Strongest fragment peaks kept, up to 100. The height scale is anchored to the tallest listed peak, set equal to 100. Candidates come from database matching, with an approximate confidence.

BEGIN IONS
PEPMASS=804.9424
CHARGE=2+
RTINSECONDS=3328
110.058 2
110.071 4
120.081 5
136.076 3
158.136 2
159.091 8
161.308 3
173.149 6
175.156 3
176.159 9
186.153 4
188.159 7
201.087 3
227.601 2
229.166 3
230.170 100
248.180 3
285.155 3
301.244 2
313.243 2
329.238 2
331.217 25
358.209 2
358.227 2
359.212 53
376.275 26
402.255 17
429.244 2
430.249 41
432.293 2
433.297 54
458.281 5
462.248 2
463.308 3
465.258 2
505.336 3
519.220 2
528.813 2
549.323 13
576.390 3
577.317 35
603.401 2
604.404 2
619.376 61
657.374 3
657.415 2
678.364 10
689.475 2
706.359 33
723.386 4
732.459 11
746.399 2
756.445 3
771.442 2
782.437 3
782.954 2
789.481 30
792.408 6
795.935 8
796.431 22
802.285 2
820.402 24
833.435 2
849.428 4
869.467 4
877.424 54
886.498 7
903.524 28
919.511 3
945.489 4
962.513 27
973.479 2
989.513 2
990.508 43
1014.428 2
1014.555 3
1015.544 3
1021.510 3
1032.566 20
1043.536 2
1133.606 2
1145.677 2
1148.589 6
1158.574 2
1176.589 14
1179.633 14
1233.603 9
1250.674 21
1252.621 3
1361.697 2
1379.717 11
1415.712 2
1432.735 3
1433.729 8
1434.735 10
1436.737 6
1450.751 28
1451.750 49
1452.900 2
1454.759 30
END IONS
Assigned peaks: 376.275: y1, 433.297: y2, 619.376: y3, 732.459: y4, 789.481: y5, 903.524: y6, 1032.566: y7, 1179.633: y8, 1250.674: y9, 359.212: b1, 430.249: b2, 577.317: b3, 706.359: b4, 820.402: b5, 877.424: b6, 990.508: b7, 1176.589: b8, 1233.603: b9, 886.498: y6-NH3, 1014.555: y7-H2O, 1015.544: y7-NH3, 973.479: b7-NH3, 1158.574: b8-H2O, 331.217: a1, 402.255: a2, 549.323: a3, 678.364: a4, 792.408: a5, 849.428: a6, 962.513: a7, 1148.589: a8, 795.935: p-H2O++, 796.431: p-NH3++, 285.155: int. NGL, 120.081: immonium F, 159.091: immonium W, 230.170: whole tag
Candidates, best first:
- [+229.1629]-EAFENGLWGK[+229.1629] (99%)
Modifications: a TMT 6/10/11-plex tag on the N-terminus and a TMT 6/10/11-plex tag on K10
Chemical formula: C69[13C]8H115N15[15N]2O20
Precursor error: -0.7 ppm
Explained intensity: 74%
Bonds covered: 9 of 9
Protein: Cytosolic 10-formyltetrahydrofolate dehydrogenase (Aldh1l1, Q8R0Y6)
Taxon: Mus musculus
Order not fixed by the main ion series: none

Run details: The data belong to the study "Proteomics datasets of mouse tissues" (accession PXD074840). The sample material stems from Mus musculus. Sample details: strain: C57BL/6N; sex: male and female mixed in TMT set. Protein cleavage by trypsin. Spectra from Orbitrap Exploris 240, fragmentation method HCD.